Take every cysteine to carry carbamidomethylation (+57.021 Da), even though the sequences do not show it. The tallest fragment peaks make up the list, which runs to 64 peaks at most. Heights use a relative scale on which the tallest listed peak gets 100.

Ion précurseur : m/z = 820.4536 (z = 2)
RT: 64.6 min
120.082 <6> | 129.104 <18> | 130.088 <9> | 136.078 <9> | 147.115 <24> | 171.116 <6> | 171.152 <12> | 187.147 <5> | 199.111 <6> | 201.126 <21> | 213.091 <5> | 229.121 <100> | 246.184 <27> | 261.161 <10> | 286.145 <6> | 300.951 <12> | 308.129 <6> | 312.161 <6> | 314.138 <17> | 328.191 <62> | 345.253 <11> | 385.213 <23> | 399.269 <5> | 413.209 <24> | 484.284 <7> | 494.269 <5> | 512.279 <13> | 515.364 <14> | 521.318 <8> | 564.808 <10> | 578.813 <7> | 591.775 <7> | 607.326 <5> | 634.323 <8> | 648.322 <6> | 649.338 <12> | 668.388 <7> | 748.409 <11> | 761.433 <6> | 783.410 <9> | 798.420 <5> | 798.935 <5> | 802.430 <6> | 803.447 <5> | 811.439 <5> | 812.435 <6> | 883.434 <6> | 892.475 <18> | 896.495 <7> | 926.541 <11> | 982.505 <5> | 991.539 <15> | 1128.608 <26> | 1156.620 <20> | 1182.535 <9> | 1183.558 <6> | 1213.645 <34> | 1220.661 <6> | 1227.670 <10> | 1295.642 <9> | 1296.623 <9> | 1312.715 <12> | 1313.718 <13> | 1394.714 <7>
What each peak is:
120.082 → Imm-F
129.104 → y1-H2O
130.088 → y1-NH3
136.078 → Imm-Y
147.115 → y1
201.126 → a2
229.121 → b2
261.161 → y2
328.191 → b3
385.213 → internal EVVG
484.284 → b5
521.318 → y4
578.813 → y9++
607.326 → y10++
668.388 → y5
783.410 → y6
811.439 → precursor-H2O++
896.495 → y7
1156.620 → y9
1213.645 → y10
1312.715 → y11
1313.718 → y11 iso1
Candidate: VEVVGPYLN(deam)FFLNK
Certainty: secure, 99%
Modified residues: deamidation on N9
Formula: C80H118N16O21
From protein: Arginine--tRNA ligase (argS, A0AAW8RDA5)
Organism: Carnobacterium divergens
Observed mass: 1638.893 Da

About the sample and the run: Sample conditions: material: bacterial cells; medium: meat simulation medium; time: exponential growth phase. The proteins had been digested by trypsin. The peptide ions were fragmented by HCD; the mass spectrometer was Q Exactive HF-X.